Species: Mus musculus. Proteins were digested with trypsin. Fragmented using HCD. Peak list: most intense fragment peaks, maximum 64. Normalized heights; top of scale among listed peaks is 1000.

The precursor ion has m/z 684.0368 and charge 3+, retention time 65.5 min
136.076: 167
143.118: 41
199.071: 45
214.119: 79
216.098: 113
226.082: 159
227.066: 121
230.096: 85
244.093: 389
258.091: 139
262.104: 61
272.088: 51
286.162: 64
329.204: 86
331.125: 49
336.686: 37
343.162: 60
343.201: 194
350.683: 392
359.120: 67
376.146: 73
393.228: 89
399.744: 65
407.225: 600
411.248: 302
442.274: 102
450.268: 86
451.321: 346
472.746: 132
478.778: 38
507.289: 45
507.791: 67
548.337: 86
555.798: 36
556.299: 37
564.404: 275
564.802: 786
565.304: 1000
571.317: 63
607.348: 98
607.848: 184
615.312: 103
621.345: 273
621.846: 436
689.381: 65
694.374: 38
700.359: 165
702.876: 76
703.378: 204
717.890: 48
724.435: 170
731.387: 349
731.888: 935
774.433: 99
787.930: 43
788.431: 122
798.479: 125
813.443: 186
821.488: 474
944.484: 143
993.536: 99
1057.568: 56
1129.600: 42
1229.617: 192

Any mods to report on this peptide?
The answer is yes: a TMTpro tag on the N-terminus, carbamidomethylation on C10 and a TMTpro tag on K12.

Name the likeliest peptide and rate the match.
  [TMTpro]-HEELMLGDPC[Carbamidomethyl]LK[TMTpro] (99%)

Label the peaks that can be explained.
731.888	y10-NH3^2
407.225	b4^2
821.488	y4
350.683	b3^2
731.387	y10-H2O^2
451.321	y1
411.248	y4^2
564.404	y2
1229.617	b8
813.443	b4
724.435	y3
700.359	b3
944.484	b5
258.091	int PC[Carbamidomethyl]
472.746	b5^2
615.312	b8^2
442.274	b1
993.536	y6
230.096	int PC[Carbamidomethyl]-CO
286.162	b2^2
571.317	b2
1057.568	b6

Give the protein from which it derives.
Bifunctional glutamate/proline--tRNA ligase (Eprs1, Q8CGC7), residues 651 to 662.

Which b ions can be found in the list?
b1, b2, b3, b4, b5, b6 and b8.

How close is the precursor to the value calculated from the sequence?
Theoretical m/z 684.0367; mass error +0.1 ppm.

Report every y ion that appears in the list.
y1, y2, y3, y4 and y6.